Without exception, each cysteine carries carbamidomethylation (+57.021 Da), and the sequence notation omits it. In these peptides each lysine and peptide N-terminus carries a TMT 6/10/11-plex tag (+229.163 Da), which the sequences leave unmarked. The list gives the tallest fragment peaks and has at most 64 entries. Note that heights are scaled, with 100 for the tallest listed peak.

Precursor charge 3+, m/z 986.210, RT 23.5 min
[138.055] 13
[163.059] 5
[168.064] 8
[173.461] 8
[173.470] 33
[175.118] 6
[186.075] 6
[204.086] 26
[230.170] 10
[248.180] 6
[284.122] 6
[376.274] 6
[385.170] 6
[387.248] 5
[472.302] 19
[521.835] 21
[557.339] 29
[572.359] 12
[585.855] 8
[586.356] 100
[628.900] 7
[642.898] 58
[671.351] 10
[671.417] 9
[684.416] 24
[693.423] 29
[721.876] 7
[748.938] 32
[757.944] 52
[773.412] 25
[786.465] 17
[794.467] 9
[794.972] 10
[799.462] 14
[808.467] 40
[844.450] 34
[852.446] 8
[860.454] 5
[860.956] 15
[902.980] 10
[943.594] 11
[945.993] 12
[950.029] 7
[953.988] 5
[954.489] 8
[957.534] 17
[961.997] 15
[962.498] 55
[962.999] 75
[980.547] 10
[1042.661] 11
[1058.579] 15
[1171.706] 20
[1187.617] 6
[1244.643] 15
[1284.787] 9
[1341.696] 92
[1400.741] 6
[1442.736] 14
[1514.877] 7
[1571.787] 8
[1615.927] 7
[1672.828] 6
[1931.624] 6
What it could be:
  GKEVAVEITETPGETLASEPATIR (99%)
Formula: C123[13C]8H220N30[15N]2O44
Calculated mass: 2955.6170 Da
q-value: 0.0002
Organism: Chaetomium thermophilum
Precursor neutral mass: 2955.608 Da
Order not fixed by the main ion series: G1-E3, V4-A5, S18-E19, P20-I23
Peak labels:
[138.055] 13 none
[163.059] 5 none
[168.064] 8 none
[173.461] 8 none
[173.470] 33 none
[175.118] 6 y(1)
[186.075] 6 none
[204.086] 26 none
[230.170] 10 cleaved tag
[248.180] 6 none
[284.122] 6 internal PGE
[376.274] 6 none
[385.170] 6 internal ETPG
[387.248] 5 b(3)²⁺
[472.302] 19 b(5)²⁺
[521.835] 21 b(6)²⁺
[557.339] 29 y(5)
[572.359] 12 none
[585.855] 8 none
[586.356] 100 b(7)²⁺
[628.900] 7 none
[642.898] 58 b(8)²⁺
[671.351] 10 y(13)²⁺
[671.417] 9 none
[684.416] 24 b(9)-H2O²⁺
[693.423] 29 b(9)²⁺
[721.876] 7 y(14)²⁺
[748.938] 32 b(10)-H2O²⁺
[757.944] 52 b(10)²⁺
[773.412] 25 y(7)
[786.465] 17 none
[794.467] 9 none
[794.972] 10 none
[799.462] 14 b(11)-H2O²⁺
[808.467] 40 b(11)²⁺
[844.450] 34 y(8)
[852.446] 8 none
[860.454] 5 none
[860.956] 15 none
[902.980] 10 none
[943.594] 11 b(5)
[945.993] 12 none
[950.029] 7 b(14)²⁺
[953.988] 5 none
[954.489] 8 none
[957.534] 17 y(9)
[961.997] 15 none
[962.498] 55 none
[962.999] 75 none
[980.547] 10 none
[1042.661] 11 b(6)
[1058.579] 15 y(10)
[1171.706] 20 b(7)
[1187.617] 6 y(11)
[1244.643] 15 y(12)
[1284.787] 9 b(8)
[1341.696] 92 y(13)
[1400.741] 6 none
[1442.736] 14 y(14)
[1514.877] 7 b(10)
[1571.787] 8 y(15)
[1615.927] 7 b(11)
[1672.828] 6 y(16)
[1931.624] 6 none

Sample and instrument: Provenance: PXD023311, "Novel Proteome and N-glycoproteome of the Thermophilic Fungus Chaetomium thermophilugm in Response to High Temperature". The sample originates from Thermochaetoides thermophila. Sample conditions: strain: CGMCC 3.17990; material: mycelium; medium: CCM medium; time: 3 days growth; temperature: 30, 50 and 55 °C mixed in one TMT set; fraction: 10. Proteins were digested with trypsin. Spectra were recorded on Q Exactive Plus using HCD fragmentation.